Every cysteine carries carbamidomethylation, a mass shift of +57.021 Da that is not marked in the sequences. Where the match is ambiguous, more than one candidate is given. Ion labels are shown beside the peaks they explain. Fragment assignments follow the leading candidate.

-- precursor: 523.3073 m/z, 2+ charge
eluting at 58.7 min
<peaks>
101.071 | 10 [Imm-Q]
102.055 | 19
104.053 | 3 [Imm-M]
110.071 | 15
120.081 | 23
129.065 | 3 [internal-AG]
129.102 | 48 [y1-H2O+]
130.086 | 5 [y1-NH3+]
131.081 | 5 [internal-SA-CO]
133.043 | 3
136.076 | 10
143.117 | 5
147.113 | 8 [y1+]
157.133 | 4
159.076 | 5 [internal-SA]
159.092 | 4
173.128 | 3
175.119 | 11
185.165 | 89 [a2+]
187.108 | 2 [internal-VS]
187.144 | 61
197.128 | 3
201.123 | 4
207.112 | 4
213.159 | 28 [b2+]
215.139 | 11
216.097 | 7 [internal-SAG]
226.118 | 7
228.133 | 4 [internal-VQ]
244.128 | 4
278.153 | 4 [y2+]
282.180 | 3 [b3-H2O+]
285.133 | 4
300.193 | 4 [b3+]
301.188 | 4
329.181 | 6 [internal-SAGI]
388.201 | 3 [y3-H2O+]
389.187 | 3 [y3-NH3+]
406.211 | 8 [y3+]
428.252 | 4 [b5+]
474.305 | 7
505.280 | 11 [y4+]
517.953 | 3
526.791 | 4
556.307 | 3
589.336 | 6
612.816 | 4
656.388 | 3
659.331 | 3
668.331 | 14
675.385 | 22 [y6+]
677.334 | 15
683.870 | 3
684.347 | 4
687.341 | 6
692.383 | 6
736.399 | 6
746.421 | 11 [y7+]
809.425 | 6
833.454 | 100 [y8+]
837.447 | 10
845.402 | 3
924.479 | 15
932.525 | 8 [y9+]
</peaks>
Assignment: LVSAGIVQMK [99%]
Elemental formula: C46H84N12O13S | Theoretical neutral mass: 1044.6002 Da | Error: -0.1 ppm | Explained intensity: 56% | Bond coverage: 9 of 9 | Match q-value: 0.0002 | Residues whose order the peaks leave open: none

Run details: The sample: material: tempeh; extract: SDS lysate, S-Trap tryptic peptides. The proteins underwent trypsin digestion. Acquired on Orbitrap Exploris 480 with HCD.